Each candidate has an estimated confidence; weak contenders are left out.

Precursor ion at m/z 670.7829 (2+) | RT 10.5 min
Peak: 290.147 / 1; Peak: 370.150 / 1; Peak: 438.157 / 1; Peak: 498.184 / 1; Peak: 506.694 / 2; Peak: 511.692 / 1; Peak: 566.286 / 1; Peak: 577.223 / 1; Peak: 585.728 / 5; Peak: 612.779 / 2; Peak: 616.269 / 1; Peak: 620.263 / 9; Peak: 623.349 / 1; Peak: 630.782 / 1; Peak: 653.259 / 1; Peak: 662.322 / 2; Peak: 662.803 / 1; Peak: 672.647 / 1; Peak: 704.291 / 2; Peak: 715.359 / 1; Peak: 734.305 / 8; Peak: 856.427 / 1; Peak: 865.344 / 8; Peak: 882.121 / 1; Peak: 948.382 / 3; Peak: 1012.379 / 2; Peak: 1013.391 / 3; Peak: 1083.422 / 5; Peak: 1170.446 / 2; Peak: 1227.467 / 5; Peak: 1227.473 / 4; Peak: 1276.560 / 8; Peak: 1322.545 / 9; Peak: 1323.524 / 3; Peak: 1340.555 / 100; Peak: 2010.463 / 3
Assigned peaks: y2 +DR = 290.147, y5 +SQD = 620.263, y6 +N = 734.305, y7 +M = 865.344, y8 +M(ox) = 1012.379, y8^2+ = 506.694, y9 +A = 1083.422, y10 +S = 1170.446, y10^2+ = 585.728, y11 +G = 1227.473, y8-CH4SO = 948.382, y8-NH3^2+ = 498.184, parent = 1340.555
Putative peptide: IGSAM(ox)MNSQDDR
Match confidence: 98%
Calculated mass: 1339.5496 Da; Mass error: +1.2 ppm; Cleavages seen: 8 of 11; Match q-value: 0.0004; Measured neutral mass: 1339.551 Da; Order not fixed by the main ion series: S8-D10, D11-R12

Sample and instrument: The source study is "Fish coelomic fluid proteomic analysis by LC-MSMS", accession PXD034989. Experimental condition: organism: Oncorhynchus mykiss. The peptides come from proteins digested with trypsin. The mass spectrometer was timsTOF Pro.